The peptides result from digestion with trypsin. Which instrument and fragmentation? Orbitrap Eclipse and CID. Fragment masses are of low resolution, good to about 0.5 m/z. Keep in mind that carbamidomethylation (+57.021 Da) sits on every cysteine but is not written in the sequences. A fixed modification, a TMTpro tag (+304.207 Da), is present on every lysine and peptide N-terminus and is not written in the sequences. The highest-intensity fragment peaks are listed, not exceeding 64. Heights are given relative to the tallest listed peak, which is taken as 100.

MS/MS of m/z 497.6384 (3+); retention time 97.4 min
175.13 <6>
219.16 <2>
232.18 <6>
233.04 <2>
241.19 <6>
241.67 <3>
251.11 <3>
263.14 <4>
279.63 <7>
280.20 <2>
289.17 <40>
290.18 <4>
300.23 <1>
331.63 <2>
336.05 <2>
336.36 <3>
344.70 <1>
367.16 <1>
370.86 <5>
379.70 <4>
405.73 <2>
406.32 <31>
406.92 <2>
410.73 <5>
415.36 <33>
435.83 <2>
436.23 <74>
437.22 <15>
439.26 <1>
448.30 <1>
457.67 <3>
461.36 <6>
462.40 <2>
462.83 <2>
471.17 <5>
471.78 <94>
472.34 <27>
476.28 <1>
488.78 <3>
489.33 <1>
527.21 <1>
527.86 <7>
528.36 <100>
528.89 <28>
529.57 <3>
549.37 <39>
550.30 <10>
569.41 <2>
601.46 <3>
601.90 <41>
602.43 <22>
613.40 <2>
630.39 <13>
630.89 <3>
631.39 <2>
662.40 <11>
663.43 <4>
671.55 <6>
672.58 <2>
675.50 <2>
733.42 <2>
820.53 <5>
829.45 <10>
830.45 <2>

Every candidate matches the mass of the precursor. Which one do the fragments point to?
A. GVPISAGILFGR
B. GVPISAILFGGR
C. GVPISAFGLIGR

Choice B (GVPISAILFGGR). Matches (b and y ions) = 12 for A, 14 for B and 11 for C.

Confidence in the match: 99%
Assigned peaks: 175.13 -> y1; 232.18 -> y2; 289.17 -> y3; 436.23 -> y4; 549.37 -> y5; 662.40 -> y6; 331.63 -> y6²⁺; 733.42 -> y7; 820.53 -> y8; 410.73 -> y8²⁺; 461.36 -> b2; 671.55 -> b4; 829.45 -> b6; 415.36 -> b6²⁺; 471.78 -> b7²⁺; 528.36 -> b8²⁺; 601.90 -> b9²⁺; 630.39 -> b10²⁺; 406.32 -> b6-H2O²⁺; 437.22 -> y4 M+1; 462.40 -> b2 M+1; 550.30 -> y5 M+1; 663.43 -> y6 M+1; 672.58 -> b4 M+1; 830.45 -> b6 M+1